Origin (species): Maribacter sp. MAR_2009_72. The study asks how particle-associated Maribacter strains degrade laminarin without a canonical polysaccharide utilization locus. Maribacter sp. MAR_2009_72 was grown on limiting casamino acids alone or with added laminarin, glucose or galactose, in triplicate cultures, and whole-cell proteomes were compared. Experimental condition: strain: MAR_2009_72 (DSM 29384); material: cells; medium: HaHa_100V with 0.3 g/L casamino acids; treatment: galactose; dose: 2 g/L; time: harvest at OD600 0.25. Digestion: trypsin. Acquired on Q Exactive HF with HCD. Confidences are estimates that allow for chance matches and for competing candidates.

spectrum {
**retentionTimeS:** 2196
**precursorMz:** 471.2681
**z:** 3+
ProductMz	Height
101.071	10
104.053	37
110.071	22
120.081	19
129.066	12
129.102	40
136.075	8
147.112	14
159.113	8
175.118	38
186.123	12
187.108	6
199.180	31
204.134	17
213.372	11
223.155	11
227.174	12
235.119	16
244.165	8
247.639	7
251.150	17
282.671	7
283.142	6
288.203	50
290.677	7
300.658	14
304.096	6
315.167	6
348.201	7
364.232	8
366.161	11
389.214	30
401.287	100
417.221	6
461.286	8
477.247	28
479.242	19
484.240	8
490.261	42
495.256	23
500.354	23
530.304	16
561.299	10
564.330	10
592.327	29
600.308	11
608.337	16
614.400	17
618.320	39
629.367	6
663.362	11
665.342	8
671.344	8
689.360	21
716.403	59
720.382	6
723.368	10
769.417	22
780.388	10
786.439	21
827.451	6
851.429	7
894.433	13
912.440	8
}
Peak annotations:
175.118  y1
288.203  y2
401.287  y3
500.354  y4
614.400  y5
786.439  y7
315.167  b3
912.440  b9
769.417  y7-NH3
495.256  b5-H2O
608.337  b6-H2O
780.388  b8-H2O
894.433  b9-H2O
484.240  internal-PTIGD
Rank 1: EGKPTIGDNVIIR (very high)
Molecular formula: C61H106N18O20; Calculated monoisotopic mass: 1410.7831 Da; Mass error: -0.4 ppm; Share of listed intensity explained: 32%; Bonds covered: 7 of 12; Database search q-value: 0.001; Precursor neutral mass: 1410.782 Da; Residues whose order the peaks leave open: E1-K3, P4-I6, G7-D8
Probable second peptide in the scan: MPHLLMAGATGQGK, 3+, precursor 471.24. Ions: y1 147.112, y2 204.134, b3 366.161, y4 389.214, b4 479.242, y5 490.261, y6 561.299, b5 592.327, y7 618.320, y8 689.360, b6 723.368, b8 851.429